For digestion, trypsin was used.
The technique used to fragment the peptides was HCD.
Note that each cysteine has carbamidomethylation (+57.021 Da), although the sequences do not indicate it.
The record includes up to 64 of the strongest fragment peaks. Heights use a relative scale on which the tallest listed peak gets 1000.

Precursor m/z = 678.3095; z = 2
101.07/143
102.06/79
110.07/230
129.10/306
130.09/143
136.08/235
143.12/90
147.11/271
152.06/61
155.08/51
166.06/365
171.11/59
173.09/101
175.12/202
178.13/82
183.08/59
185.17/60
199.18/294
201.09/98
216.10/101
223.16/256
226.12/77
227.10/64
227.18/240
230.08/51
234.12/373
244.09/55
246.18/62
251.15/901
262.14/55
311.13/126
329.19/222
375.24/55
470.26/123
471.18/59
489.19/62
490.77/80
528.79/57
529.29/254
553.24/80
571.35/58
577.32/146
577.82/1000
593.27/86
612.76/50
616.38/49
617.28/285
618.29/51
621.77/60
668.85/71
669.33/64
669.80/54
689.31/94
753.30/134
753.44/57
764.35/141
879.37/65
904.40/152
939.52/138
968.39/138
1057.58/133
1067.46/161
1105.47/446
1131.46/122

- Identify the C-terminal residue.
  It is lysine (K).

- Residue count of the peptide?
  Residue count: 11.

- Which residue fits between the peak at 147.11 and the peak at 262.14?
  Gap 115.03: aspartate (D), residue mass 115.03.

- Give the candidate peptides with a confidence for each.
  LHPEDFPEEDK, near certain, 99%

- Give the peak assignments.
  102.06 = immonium E, 110.07 = immonium H, 129.10 = y1-18, 130.09 = y1-17, 147.11 = y1, 223.16 = a2, 251.15 = b2, 262.14 = y2, 471.18 = int. PEED, 553.24 = y9^2, 612.76 = y10-18^2, 617.28 = y5, 621.77 = y10^2, 669.80 = prec-17^2, 764.35 = y6, 879.37 = y7, 1105.47 = y9